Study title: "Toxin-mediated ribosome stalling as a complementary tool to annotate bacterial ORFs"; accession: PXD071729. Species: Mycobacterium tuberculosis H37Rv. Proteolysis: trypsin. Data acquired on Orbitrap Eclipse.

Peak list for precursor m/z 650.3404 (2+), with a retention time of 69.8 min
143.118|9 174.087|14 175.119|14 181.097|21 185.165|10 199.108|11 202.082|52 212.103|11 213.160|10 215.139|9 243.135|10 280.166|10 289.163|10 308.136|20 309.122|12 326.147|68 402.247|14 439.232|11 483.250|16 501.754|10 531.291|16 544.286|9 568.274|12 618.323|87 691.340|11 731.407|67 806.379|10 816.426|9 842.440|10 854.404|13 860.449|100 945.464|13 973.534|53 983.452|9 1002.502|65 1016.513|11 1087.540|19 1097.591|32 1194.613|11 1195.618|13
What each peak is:
y1 175.119
y6 544.286
y8 806.379
y10 1002.502
y10^2+ 501.754
b2 199.108
b2-H2O 181.097
b3-H2O 280.166
Sequences that fit: {"PTVPVFDGGTGPR": "85%"}
PTMs: none | Calculated monoisotopic mass: 1298.6619 Da | Intensity explained: 16% | Source protein: Antitoxin VapB31 (vapB31, O53811) | Location: 48-60 | Order not fixed by the main ion series: P1-T2, P4-V5, F6-D7, G8-P12